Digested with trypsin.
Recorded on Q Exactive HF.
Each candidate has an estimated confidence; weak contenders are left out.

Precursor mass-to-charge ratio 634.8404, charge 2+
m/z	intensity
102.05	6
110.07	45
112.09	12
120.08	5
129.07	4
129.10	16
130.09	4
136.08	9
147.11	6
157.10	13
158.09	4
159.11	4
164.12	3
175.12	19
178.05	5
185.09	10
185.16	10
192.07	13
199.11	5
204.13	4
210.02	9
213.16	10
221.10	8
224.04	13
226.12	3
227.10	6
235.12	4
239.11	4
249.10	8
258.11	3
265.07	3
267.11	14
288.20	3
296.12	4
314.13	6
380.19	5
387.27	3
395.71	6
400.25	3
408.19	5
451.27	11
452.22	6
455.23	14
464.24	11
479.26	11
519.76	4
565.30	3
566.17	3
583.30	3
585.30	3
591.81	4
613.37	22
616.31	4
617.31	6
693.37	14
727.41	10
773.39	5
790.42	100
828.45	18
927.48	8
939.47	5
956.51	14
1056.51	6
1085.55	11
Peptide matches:
1. VLEHPGAIGYGR (confident, 99%)
Mods: none | Elemental formula: C57H89N17O16 | Precursor error: -0.8 ppm | Explained intensity: 56% | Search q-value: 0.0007 | Neutral mass: 1267.666 Da
Peak annotations: 175.12 y1; 452.22 y4; 565.30 y5; 693.37 y7; 790.42 y8; 395.71 y8 2+; 927.48 y9; 464.24 y9 2+; 1056.51 y10; 585.30 y11 2+; 213.16 b2; 479.26 b4; 158.09 y1-NH3; 773.39 y8-NH3; 519.76 y10-H2O 2+; 185.16 a2; 451.27 a4; 129.07 int. GA; 226.12 int. PGA; 235.12 int. HP; 239.11 int. EH-CO; 249.10 int. EH-H2O; 267.11 int. EH; 380.19 int. LEH; 102.05 Imm-E; 110.07 Imm-H; 112.09 Imm-R-NH3; 136.08 Imm-Y